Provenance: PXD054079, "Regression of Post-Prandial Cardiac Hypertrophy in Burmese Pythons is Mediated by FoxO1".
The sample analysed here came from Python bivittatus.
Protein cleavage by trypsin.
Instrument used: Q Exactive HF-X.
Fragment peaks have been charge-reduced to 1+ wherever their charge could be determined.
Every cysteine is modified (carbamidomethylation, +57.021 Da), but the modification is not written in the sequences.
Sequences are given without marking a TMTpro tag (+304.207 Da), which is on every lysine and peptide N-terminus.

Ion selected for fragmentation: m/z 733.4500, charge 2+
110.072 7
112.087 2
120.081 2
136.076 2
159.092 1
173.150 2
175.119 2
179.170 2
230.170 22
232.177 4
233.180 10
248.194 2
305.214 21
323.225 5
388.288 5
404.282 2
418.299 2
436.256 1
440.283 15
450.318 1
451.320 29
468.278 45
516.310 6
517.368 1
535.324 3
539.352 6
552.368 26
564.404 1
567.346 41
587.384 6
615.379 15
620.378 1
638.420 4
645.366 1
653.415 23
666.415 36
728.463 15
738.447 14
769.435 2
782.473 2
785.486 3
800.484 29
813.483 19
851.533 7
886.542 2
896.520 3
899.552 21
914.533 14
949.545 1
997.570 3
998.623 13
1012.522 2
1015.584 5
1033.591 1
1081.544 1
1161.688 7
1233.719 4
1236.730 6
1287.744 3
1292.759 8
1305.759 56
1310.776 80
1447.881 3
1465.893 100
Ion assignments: 1465.893 precursor+, 468.278 b1+, 567.346 b2+, 666.415 b3+, 451.320 y1+, 800.484 y4+, 552.368 y2+, 653.415 y3+, 899.552 y5+, 305.214 intact tag, 813.483 b4+, 440.283 a1+, 914.533 b5+, 998.623 y6+, 539.352 a2+, 1015.584 b6+, 638.420 a3+, 785.486 a4+, 896.520 b5-H2O+, 997.570 b6-H2O+, 120.081 Imm-F, 886.542 a5+, 136.076 Imm-Y, 782.473 y4-H2O+
ID: YVVFTTK (99%)
Elemental formula: C58[13C]14H114N10[15N]4O17; Theoretical neutral mass: 1464.8837 Da; Explained intensity: 59%; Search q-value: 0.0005; From protein: Alpha-L-fucosidase (FUCA1, A0A9F2WEG3); Precursor neutral mass: 1464.885 Da